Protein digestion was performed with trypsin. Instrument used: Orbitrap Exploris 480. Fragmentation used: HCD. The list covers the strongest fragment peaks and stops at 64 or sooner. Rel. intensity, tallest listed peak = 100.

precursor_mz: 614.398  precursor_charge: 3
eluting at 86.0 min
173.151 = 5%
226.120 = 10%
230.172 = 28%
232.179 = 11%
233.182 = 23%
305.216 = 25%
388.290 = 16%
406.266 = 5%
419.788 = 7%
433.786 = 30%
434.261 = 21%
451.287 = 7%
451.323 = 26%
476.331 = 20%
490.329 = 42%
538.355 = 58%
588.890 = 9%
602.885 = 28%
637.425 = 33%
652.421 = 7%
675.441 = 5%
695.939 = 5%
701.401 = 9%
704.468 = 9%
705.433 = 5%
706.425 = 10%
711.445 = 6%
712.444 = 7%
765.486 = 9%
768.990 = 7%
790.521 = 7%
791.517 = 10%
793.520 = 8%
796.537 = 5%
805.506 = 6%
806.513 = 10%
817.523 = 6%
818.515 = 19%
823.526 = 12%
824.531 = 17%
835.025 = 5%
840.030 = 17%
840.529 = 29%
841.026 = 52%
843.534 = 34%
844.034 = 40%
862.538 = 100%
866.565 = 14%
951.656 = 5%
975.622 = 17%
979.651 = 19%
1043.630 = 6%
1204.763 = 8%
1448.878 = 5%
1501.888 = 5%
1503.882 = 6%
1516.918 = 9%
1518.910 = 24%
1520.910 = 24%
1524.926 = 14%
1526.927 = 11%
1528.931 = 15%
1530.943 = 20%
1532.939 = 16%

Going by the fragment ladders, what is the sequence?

Neutral precursor mass: 1840.172 Da, from m/z 614.398 at charge 3+.

y series, C-terminal residue first, counted from water plus a proton (19.018):
y1 451.323: +432.305 = K(+304.21)
y2 538.355: +87.032 = S
y3 637.425: +99.070 = V
y4 765.486: +128.061 = Q
y5 862.538: +97.052 = P
y6 975.622: +113.084 = L/I
Delta (MH+ - last y): 865.56 = maybe E + K(+304.21), after taking off the terminal +304.21; order not shown

Stepping through the b ions from the N-terminus, beginning from a proton (1.007):
b1 434.261: +433.254 = E with the terminal +304.21
b2 866.565: +432.304 = K(+304.21)
b3 979.651: +113.086 = L/I
b5 1204.763: +225.112 = maybe P + Q; order not shown
What remains between the final b ion and the whole peptide (MH+, less water)? 618.41 = an unresolved gap

The peptide in the match is (tmtpro)-EK(tmtpro)LPQVSK(tmtpro), at 1840.160 Da by calculation. The ladders do not distinguish L from I.

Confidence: 99%
Labelled peaks:
int PQ	226.12
tag ion	305.22
a1+	406.27
b2++	433.79
b1+	434.26
y1+	451.32
b3++	490.33
y2+	538.36
b5++	602.89
y3+	637.43
b6++	652.42
b7++	695.94
y7++	704.47
y4+	765.49
y5+	862.54
b2+	866.57
a3+	951.66
y6+	975.62
b3+	979.65
b5+	1204.76